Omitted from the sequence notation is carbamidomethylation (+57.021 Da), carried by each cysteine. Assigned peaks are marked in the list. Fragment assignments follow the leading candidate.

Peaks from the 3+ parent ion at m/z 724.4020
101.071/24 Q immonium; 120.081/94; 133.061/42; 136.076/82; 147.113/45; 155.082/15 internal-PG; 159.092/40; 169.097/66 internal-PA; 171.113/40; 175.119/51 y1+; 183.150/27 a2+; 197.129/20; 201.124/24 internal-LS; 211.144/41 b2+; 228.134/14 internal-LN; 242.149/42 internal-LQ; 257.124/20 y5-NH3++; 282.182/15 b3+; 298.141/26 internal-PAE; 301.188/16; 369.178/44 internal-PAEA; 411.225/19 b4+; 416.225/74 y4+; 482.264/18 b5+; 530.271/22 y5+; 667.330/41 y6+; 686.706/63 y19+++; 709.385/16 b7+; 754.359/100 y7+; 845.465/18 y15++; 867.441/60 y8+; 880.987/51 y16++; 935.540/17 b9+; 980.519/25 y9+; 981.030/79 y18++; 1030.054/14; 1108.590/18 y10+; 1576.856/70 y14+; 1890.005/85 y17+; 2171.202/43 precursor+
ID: LPAEALNLLQQLLSHNPGSR
Posterior probability: 99%
Mods: none
Elemental formula: C95H159N29O29
Precursor error: -0.8 ppm
Intensity explained: 76%
Bonds covered: 16 of 19
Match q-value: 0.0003
Order taken from the database: P17-S19

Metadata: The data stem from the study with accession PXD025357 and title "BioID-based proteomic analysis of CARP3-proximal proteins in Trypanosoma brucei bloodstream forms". This one is from Trypanosoma brucei. Experimental condition: material: cells; time: bloodstream form. Peptides were generated by digestion with trypsin. Instrument of acquisition: Q Exactive. Fragments with a clear isotope pattern were recalculated as singly charged ions.